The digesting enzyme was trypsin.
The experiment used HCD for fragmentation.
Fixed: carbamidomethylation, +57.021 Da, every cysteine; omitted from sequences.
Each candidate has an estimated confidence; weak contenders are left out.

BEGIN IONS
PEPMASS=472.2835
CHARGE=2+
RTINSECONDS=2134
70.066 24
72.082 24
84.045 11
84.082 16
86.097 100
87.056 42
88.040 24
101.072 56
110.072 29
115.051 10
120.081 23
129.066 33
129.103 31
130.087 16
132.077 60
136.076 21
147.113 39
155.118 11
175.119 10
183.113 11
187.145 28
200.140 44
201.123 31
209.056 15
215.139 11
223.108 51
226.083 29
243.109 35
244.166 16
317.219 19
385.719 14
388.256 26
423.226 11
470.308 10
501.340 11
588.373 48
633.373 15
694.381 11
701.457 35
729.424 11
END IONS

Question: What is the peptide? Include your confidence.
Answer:
- NQLSLAGLK	0.99

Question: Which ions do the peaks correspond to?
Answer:
* 147.113 = y1
* 317.219 = y3
* 388.256 = y4
* 501.340 = y5
* 588.373 = y6
* 701.457 = y7
* 243.109 = b2
* 129.103 = y1-H2O
* 130.087 = y1-NH3
* 226.083 = b2-NH3
* 87.056 = a1
* 84.045 = immonium Q-NH3
* 84.082 = immonium K-NH3
* 86.097 = immonium L/I
* 101.072 = immonium Q

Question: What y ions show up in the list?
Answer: y1, y3, y4, y5, y6 and y7.

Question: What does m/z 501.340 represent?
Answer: The peak at m/z 501.340 belongs to y5, i.e. the last 5 residues (LAGLK), charge 1+.

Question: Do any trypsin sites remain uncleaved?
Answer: None.

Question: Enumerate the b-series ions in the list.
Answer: b2.